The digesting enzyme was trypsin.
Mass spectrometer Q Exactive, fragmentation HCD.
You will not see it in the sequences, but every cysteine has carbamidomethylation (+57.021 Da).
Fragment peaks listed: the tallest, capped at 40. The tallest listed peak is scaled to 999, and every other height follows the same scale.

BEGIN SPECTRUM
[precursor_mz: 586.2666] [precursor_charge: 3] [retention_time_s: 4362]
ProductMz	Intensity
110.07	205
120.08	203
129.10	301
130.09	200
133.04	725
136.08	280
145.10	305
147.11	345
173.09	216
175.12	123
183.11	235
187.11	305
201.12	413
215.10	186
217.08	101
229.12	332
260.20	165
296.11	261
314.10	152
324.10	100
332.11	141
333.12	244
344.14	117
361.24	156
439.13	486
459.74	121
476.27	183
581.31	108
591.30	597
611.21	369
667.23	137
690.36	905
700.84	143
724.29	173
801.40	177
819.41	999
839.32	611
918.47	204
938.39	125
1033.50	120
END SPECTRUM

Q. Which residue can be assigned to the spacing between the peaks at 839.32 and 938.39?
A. The gap comes to 99.07. The residue that fits is valine (V), residue mass 99.07.

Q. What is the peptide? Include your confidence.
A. TACYDIDVEVDDTLK
Probability: 99%

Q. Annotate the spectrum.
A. 129.10 y1-H2O; 130.09 y1-NH3; 133.04 imm. C(cam); 136.08 imm. Y; 145.10 a2; 147.11 y1; 173.09 b2; 187.11 internal DV-CO; 201.12 internal DI-CO; 215.10 internal DV; 217.08 internal DT; 229.12 internal DI; 260.20 y2; 296.11 internal CY-CO; 314.10 internal DDT-H2O; 324.10 internal CY; 332.11 internal DDT; 333.12 b3; 344.14 internal DID; 361.24 y3; 439.13 internal CYD; 459.74 y8^2; 476.27 y4; 591.30 y5; 611.21 b5; 690.36 y6; 724.29 b6; 801.40 y7-H2O; 819.41 y7; 839.32 b7; 918.47 y8; 938.39 b8; 1033.50 y9

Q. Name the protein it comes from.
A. SWI/SNF-related matrix-associated actin-dependent regulator of chromatin subfamily D member 1 (SMARCD1, Q96GM5), residues 387 to 401.